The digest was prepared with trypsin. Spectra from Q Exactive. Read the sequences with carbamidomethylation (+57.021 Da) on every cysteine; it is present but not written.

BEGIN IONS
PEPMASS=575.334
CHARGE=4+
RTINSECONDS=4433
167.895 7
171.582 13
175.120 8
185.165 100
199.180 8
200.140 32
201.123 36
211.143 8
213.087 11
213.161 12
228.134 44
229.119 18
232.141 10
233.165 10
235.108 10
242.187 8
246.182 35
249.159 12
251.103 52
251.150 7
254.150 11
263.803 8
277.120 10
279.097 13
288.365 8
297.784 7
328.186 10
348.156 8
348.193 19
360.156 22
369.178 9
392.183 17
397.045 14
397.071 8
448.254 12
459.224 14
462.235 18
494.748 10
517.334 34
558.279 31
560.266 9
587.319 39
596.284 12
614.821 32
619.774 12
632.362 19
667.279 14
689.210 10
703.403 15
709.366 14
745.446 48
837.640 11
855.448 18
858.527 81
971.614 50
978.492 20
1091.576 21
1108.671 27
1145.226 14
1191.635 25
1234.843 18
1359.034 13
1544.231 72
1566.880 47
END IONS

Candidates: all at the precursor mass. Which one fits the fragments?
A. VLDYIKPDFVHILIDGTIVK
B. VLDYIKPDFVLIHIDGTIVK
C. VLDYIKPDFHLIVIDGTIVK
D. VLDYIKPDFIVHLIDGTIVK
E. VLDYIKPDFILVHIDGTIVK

Answer: A, VLDYIKPDFVHILIDGTIVK. Matching b and y ions: 11 for A, 9 for B, 9 for C, 9 for D and 8 for E.

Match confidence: 0.99
Annotated peaks:
246.182	y_2
517.334	y_5
632.362	y_6
745.446	y_7
858.527	y_8
971.614	y_9
1108.671	y_10
1566.880	y_14
213.161	b_2
328.186	b_3
1091.576	b_9
587.319	b_10-NH3(2+)
185.165	a_2
360.156	int(PDF)
392.183	int(LDY)
459.224	int(PDFV)
596.284	int(PDFVH)
709.366	int(PDFVHI)